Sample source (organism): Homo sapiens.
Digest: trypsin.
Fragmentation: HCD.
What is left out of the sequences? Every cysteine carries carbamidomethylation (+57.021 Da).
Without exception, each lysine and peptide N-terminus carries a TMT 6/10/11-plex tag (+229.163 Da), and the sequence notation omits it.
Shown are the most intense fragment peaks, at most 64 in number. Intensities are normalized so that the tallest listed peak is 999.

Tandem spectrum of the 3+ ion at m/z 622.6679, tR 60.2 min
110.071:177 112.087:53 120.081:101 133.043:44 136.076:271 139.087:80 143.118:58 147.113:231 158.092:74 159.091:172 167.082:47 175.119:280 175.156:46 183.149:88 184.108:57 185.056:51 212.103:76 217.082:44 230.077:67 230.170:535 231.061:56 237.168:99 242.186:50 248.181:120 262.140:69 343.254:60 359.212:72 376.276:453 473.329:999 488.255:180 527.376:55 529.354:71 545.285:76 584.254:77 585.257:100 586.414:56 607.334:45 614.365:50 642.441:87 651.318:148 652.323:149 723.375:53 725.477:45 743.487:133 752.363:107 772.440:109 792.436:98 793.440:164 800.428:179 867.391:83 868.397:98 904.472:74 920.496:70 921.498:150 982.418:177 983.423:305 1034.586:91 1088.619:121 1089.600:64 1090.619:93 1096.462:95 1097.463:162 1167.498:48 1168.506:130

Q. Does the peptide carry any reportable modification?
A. Modifications to report: none.

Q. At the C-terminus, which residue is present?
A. Lysine, i.e. K.

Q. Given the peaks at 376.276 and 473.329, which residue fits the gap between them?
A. Peak-to-peak difference 97.053; matches proline (P), residue mass 97.053.

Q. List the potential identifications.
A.
- EEYTDDNALIPK: 99%

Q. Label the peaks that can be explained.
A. imm(Y) 136.076 | intact tag 230.170 | y2²⁺ 237.168 | b1 359.212 | y1 376.276 | y2 473.329 | b2 488.255 | y3 586.414 | b3 651.318 | b4 752.363 | b5 867.391 | b6 982.418 | b7 1096.462 | b8 1167.498

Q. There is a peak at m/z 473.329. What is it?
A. m/z 473.329 is identified as y2, representing the last 2 residues (PK), charge 1+.

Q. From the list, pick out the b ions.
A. b1, b2, b3, b4, b5, b6, b7 and b8.